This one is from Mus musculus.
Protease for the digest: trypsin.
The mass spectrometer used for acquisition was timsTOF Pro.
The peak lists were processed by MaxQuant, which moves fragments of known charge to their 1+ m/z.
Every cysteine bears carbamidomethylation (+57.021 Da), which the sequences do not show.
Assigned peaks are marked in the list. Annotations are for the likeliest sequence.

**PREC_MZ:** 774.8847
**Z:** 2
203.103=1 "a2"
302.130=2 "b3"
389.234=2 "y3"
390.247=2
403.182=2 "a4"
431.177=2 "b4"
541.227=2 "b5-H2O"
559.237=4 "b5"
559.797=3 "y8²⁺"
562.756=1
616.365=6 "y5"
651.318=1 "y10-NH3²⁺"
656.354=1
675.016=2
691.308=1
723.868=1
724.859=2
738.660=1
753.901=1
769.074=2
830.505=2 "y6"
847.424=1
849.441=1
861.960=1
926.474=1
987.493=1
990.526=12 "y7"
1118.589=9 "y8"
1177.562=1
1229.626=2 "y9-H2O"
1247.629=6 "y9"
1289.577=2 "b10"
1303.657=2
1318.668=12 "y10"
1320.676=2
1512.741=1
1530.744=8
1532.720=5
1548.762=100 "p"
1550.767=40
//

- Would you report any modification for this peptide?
  Yes, the following: hydroxyisobutyrylation on K7.

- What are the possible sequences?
  - TEAEQCK(+86.04)NLELK	fairly high

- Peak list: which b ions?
  b3, b4, b5 and b10.